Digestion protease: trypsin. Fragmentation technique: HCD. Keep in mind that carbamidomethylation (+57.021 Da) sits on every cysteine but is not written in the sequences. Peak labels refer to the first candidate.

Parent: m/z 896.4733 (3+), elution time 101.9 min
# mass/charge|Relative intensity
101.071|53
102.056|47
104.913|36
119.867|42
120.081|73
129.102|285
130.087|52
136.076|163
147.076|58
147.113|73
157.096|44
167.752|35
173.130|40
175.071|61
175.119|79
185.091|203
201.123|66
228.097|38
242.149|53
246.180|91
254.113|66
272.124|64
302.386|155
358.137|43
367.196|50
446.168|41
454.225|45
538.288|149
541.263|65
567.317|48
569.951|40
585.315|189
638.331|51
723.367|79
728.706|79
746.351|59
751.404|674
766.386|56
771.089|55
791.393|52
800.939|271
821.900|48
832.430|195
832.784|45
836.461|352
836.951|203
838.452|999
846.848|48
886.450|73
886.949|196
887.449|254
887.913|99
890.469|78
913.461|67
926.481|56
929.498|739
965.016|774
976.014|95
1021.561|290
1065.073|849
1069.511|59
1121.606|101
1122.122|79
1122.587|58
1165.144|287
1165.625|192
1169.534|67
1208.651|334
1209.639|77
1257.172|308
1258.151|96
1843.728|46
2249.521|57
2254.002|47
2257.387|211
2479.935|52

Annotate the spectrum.
102.056 imm(E)
129.102 y1-H2O
130.087 y1-NH3
136.076 imm(Y)
147.076 a2
147.113 y1
157.096 internal-SP-CO
173.130 internal-SL-CO
175.071 b2
185.091 internal-SP
201.123 internal-SL
246.180 y2
254.113 b3-H2O
272.124 b3
538.288 y4
541.263 b6-H2O
751.404 y14++
800.939 y15++
836.461 y16++
838.452 y24+++
890.469 parent-H2O+++
929.498 y17++
965.016 y18++
1021.561 y19++
1065.073 y20++
1121.606 y21++
1165.144 y22++
1208.651 y23++
1257.172 y24++

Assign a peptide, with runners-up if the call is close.
SSPSSLSLAWAVPRAPSGAVLDYEVK
Match probability: 0.99
Runners-up: none